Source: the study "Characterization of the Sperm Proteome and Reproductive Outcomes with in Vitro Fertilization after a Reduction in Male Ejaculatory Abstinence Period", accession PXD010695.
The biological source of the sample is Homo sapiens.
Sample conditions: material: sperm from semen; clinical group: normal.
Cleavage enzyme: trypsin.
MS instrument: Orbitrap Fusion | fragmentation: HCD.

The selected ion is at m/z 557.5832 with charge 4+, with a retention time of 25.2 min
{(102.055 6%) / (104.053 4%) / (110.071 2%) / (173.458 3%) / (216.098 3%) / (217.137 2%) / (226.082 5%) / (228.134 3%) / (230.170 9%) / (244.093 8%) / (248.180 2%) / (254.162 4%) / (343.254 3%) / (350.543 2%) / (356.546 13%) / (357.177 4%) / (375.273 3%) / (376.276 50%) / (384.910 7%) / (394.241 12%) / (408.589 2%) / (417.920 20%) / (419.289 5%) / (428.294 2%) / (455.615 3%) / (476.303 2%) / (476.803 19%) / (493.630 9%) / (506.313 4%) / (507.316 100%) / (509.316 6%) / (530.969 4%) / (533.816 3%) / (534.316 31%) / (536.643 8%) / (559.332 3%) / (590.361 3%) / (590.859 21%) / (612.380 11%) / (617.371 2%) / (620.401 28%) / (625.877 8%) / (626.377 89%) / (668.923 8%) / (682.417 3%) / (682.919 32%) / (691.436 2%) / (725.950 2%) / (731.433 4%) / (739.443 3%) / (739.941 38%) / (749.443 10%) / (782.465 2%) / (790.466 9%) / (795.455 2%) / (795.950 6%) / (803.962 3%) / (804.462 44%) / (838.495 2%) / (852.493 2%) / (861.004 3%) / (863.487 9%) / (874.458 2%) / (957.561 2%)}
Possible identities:
1) [+229.1629]-LHK[+229.1629]N[+0.9840]DIAINELMK[+229.1629] (secure)
Theoretical neutral mass: 2226.3015 Da
Mass error: +1.0 ppm
Explained intensity: 86%
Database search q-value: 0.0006
Species: Homo sapiens
Neutral mass: 2226.304 Da
Order not shown by the fragments: H2-K3
Marked peaks:
{(102.055 6%) [imm E] / (104.053 4%) [imm M] / (110.071 2%) [imm H] / (173.458 3%) [none] / (216.098 3%) [int NE-CO] / (217.137 2%) [none] / (226.082 5%) [int NE-H2O] / (228.134 3%) [int IN] / (230.170 9%) [whole tag] / (244.093 8%) [int NE] / (248.180 2%) [none] / (254.162 4%) [y2^2+] / (343.254 3%) [b1] / (350.543 2%) [none] / (356.546 13%) [b5^3+] / (357.177 4%) [int INE] / (375.273 3%) [none] / (376.276 50%) [y1] / (384.910 7%) [none] / (394.241 12%) [b6^3+] / (408.589 2%) [none] / (417.920 20%) [b7^3+] / (419.289 5%) [b3^2+] / (428.294 2%) [none] / (455.615 3%) [b8^3+] / (476.303 2%) [none] / (476.803 19%) [b4^2+] / (493.630 9%) [b9^3+] / (506.313 4%) [none] / (507.316 100%) [y2] / (509.316 6%) [none] / (530.969 4%) [none] / (533.816 3%) [none] / (534.316 31%) [b5^2+] / (536.643 8%) [b10^3+] / (559.332 3%) [none] / (590.361 3%) [none] / (590.859 21%) [b6^2+] / (612.380 11%) [none] / (617.371 2%) [b7-H2O^2+] / (620.401 28%) [y3] / (625.877 8%) [none] / (626.377 89%) [b7^2+] / (668.923 8%) [none] / (682.417 3%) [none] / (682.919 32%) [b8^2+] / (691.436 2%) [none] / (725.950 2%) [none] / (731.433 4%) [y4-H2O] / (739.443 3%) [none] / (739.941 38%) [b9^2+] / (749.443 10%) [y4] / (782.465 2%) [none] / (790.466 9%) [none] / (795.455 2%) [b10-H2O^2+] / (795.950 6%) [b10-NH3^2+] / (803.962 3%) [none] / (804.462 44%) [b10^2+] / (838.495 2%) [none] / (852.493 2%) [b11-NH3^2+] / (861.004 3%) [b11^2+] / (863.487 9%) [y5] / (874.458 2%) [none] / (957.561 2%) [none]}